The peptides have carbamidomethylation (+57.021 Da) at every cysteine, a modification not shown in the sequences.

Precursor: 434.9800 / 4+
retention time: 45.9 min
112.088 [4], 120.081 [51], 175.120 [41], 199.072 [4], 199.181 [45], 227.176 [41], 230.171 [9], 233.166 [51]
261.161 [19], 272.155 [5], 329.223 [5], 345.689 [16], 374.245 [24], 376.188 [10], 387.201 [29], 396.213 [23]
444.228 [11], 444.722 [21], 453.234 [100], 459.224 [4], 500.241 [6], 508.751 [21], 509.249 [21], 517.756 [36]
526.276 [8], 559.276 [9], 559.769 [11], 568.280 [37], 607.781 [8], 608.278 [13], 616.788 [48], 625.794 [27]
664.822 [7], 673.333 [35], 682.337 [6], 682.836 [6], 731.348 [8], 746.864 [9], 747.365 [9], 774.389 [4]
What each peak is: y1+ (175.12); y3+ (387.20); y4++ (272.16); y5++ (345.69); y6++ (396.21); y7++ (453.23); y8++ (517.76); y9++ (568.28); y10++ (625.79); y11++ (682.34); b2+ (227.18); b3+ (374.25); y4-NH3+ (526.28); y6-NH3+ (774.39); y7-H2O++ (444.23); y7-NH3++ (444.72); y8-H2O++ (508.75); y9-H2O++ (559.28); y9-NH3++ (559.77); y10-H2O++ (616.79); y12-H2O++ (746.86); a2+ (199.18); IF-CO internal (233.17); IF internal (261.16); FID internal (376.19); immonium R-NH3 (112.09); immonium F (120.08); y8-H2O++ isotope (509.25); y11++ isotope (682.84); y12-H2O++ isotope (747.37)
Assignment: IIFIDTENTFRPDR
Confidence: confident, 99%
Close rivals: none in contention
PTMs: none; Elemental formula: C78H121N21O24; Calculated monoisotopic mass: 1735.8893 Da; Error: +0.9 ppm; Share of listed intensity explained: 88%; Neutral mass: 1735.891 Da; Order taken from the database: P12-D13

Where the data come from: organism=Homo sapiens. Digestion was done with trypsin. Fragmentation was carried out by HCD.